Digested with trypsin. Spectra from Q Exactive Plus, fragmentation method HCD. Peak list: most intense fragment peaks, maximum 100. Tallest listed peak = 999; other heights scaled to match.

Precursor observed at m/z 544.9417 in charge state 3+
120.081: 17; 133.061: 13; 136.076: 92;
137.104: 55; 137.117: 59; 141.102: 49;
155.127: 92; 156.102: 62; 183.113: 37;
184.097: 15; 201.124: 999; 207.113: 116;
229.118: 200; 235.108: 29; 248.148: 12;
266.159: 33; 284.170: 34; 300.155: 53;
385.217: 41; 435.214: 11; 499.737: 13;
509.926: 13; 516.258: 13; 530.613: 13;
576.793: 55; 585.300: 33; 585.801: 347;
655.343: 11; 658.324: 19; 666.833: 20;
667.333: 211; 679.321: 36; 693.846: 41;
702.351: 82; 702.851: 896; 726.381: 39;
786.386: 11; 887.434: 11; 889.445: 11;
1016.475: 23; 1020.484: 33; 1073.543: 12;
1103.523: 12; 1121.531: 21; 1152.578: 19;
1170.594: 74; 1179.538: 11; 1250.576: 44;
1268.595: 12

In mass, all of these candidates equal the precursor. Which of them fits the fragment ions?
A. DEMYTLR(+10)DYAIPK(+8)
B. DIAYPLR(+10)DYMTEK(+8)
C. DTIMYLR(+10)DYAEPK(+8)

B, i.e. DIAYPLR(+10)DYMTEK(+8). b and y ions matched: 1 for A, 12 for B and 1 for C.

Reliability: 0.99
Identified fragments: 201.124 (a2), 702.851 (y11(2+)), 585.801 (y9(2+)), 667.333 (y10(2+)), 229.118 (b2), 207.113 (internal AY-CO), 136.076 (imm. Y), 155.127 (y1), 1170.594 (y9), 137.117 (y1-H2O), 576.793 (y9-H2O(2+)), 300.155 (b3), 385.217 (y3), 693.846 (y11-H2O(2+)), 679.321 (y5), 284.170 (y2), 266.159 (y2-H2O), 235.108 (internal AY), 1152.578 (y9-H2O), 658.324 (y10-H2O(2+)), 516.258 (y4), 1073.543 (y8), 655.343 (b6-H2O), 786.386 (internal PLR(+10)DYM)